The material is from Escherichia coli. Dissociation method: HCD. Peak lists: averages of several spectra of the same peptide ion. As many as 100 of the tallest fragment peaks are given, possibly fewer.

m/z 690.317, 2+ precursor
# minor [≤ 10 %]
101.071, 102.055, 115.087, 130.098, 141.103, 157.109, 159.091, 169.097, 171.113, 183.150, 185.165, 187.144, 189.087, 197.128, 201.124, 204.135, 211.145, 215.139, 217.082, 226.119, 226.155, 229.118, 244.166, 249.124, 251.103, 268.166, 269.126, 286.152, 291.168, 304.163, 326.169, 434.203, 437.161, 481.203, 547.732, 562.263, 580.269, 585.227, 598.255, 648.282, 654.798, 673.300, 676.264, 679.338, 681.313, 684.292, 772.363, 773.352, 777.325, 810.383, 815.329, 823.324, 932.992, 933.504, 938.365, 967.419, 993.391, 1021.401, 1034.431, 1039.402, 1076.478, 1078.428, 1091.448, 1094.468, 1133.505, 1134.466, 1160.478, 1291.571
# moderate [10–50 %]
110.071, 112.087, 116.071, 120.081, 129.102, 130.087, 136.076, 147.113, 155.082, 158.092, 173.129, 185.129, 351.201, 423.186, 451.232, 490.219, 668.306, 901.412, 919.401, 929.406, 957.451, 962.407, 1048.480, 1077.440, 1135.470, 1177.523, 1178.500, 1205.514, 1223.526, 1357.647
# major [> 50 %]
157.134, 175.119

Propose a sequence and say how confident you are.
{"ALTDFMVEFER plus a sodium ion in place of a proton (+21.982 Da), site not determined": 0.99}

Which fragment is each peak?
175.12 (y(1)); 304.16 (y(2)); 451.23 (y(3)); 580.27 (y(4)); 679.34 (y(5)); 810.38 (y(6)); 957.45 (y(7)); 1094.47 (y(8)); 547.73 (y(8)²⁺); 598.26 (y(9)²⁺); 654.80 (y(10)²⁺); 185.13 (b(2)); 423.19 (b(4)); 929.41 (b(8)); 1076.48 (b(9)); 1205.51 (b(10)); 157.11 (y(1)-H2O); 158.09 (y(1)-NH3); 286.15 (y(2)-H2O); 434.20 (y(3)-NH3); 562.26 (y(4)-H2O); 1077.44 (y(8)-NH3); 1178.50 (y(9)-NH3); 1291.57 (y(10)-NH3); 268.17 (b(3)-H2O); 157.13 (a(2)); 901.41 (a(8)); 1048.48 (a(9)); 1177.52 (a(10)); 681.31 (parent-H2O²⁺); 187.14 (internal-LT-CO); 197.13 (internal-LT-H2O); 201.12 (internal-VE-CO); 215.14 (internal-LT); 229.12 (internal-VE); 102.06 (immonium E); 112.09 (immonium R-NH3); 120.08 (immonium F); 1078.43 (y(8)-NH3+i)